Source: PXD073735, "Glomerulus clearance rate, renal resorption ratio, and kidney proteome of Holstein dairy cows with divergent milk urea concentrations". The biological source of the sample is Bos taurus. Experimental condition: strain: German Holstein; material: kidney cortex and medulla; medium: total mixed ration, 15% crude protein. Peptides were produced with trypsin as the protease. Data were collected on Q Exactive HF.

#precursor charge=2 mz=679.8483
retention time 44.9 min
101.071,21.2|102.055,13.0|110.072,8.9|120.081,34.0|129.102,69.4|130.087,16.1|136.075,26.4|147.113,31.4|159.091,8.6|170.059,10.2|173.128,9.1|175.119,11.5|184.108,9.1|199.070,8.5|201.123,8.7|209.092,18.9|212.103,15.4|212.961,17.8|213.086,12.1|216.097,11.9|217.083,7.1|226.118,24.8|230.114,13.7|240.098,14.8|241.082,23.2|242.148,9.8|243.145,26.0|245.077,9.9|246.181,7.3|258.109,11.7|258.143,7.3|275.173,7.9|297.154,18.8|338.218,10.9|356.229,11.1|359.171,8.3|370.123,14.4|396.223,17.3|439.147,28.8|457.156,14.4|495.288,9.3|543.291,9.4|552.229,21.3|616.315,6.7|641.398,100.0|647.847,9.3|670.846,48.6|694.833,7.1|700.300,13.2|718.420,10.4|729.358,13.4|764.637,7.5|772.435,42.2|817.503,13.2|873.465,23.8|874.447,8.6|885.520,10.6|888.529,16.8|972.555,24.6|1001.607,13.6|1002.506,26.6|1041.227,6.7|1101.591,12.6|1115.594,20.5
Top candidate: QEESLMPAQVVK (90%)
Calculated monoisotopic mass: 1357.6912 Da
Error: -6.7 ppm
Bond coverage: 7 of 11
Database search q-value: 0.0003
Organism: Bos taurus
Measured neutral mass: 1357.682 Da
Order not shown by the fragments: Q1-E2, P7-V10
Peak annotations: y1 +K 147.113, y2 +V 246.181, y6 641.398, y7 +M 772.435, y8 +L 885.520, y9 +S 972.555, y10 +E 1101.591, b2 +QE 258.109, y1-H2O 129.102, y1-NH3 130.087, b2-H2O 240.098, b2-NH3 241.082, b3-NH3 370.123, b4-NH3 457.156, b6-H2O 700.300, a1 101.071, a2 230.114, parent-H2O^2+ 670.846, int PAQ 297.154, int PAQV 396.223, imm(E) 102.055
Apparently also in the isolation window: NKLEGLEDALQK, charge 2, m/z 679.37; its peaks: b2 243.145, y2 275.173, b3 356.229, y8 873.465, y9 1002.506, y10 1115.594